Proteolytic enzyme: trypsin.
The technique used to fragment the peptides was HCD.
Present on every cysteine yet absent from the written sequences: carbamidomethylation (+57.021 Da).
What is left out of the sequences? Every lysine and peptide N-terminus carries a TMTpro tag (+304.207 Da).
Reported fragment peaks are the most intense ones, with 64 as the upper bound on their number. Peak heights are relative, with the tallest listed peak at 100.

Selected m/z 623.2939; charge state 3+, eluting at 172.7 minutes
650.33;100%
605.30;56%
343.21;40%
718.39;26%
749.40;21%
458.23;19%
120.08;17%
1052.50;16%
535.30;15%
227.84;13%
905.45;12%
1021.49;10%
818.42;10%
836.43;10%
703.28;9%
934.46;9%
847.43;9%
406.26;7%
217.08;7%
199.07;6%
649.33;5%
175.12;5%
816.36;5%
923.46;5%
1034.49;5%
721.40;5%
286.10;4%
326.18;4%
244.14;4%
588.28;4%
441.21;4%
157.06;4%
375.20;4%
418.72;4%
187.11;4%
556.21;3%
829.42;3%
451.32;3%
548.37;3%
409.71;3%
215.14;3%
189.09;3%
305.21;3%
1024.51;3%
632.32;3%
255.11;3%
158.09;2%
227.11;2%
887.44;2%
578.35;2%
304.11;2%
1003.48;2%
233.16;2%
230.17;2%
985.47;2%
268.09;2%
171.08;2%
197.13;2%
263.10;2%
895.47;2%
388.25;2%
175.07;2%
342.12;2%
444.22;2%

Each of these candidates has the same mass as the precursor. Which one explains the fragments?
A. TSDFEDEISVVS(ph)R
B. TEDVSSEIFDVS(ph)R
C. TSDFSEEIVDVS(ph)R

Choice B (TEDVSSEIFDVS(ph)R). Looking at matched b and y ions, we get 3 for A, 12 for B and 4 for C.

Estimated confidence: 99%
Peak assignments:
* 120.08 = immonium F
* 157.06 = int. SS-H2O
* 158.09 = y1-NH3
* 175.07 = int. SS
* 175.12 = y1
* 187.11 = int. VS
* 189.09 = int. SE-CO
* 199.07 = int. SE-H2O
* 217.08 = int. SE
* 244.14 = y2-H3PO4
* 263.10 = int. FD
* 286.10 = int. SSE-H2O
* 304.11 = int. SSE
* 305.21 = whole tag
* 342.12 = y2
* 343.21 = y3-H3PO4
* 406.26 = b1
* 458.23 = y4-H3PO4
* 535.30 = b2
* 556.21 = y4
* 605.30 = y5-H3PO4
* 632.32 = b3-H2O
* 650.33 = b3
* 703.28 = y5
* 718.39 = y6-H3PO4
* 721.40 = a4
* 749.40 = b4
* 816.36 = y6
* 818.42 = b5-H2O
* 836.43 = b5
* 847.43 = y7-H3PO4
* 895.47 = a6
* 905.45 = b6-H2O
* 923.46 = b6
* 934.46 = y8-H3PO4
* 1021.49 = y9-H3PO4
* 1024.51 = a7
* 1034.49 = b7-H2O
* 1052.50 = b7